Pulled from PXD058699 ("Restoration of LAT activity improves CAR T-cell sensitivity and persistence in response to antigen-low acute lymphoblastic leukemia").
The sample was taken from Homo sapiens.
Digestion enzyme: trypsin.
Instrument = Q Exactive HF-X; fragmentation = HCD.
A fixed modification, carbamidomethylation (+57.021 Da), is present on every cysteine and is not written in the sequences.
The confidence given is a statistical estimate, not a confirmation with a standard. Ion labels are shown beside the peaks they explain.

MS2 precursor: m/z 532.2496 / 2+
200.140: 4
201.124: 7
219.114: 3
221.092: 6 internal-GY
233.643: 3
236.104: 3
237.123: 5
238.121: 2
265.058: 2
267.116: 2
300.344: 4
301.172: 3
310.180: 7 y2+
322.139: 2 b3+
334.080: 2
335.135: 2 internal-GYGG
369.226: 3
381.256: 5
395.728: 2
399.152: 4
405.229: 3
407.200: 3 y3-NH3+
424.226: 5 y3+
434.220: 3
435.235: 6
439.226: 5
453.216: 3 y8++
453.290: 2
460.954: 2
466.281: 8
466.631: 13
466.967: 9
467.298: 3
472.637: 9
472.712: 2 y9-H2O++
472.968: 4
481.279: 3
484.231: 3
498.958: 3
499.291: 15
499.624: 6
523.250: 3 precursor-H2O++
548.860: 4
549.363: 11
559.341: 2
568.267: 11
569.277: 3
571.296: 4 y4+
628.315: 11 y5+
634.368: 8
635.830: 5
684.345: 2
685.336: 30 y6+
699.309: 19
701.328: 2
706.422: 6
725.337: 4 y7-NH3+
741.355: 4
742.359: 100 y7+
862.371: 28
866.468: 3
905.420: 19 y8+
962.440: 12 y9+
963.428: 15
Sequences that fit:
* TGYGGGFNER[+6.0201] (high, 99%)
PTMs: a heavy SILAC label on R10
Theoretical neutral mass: 1062.4826 Da
Precursor mass error: +1.9 ppm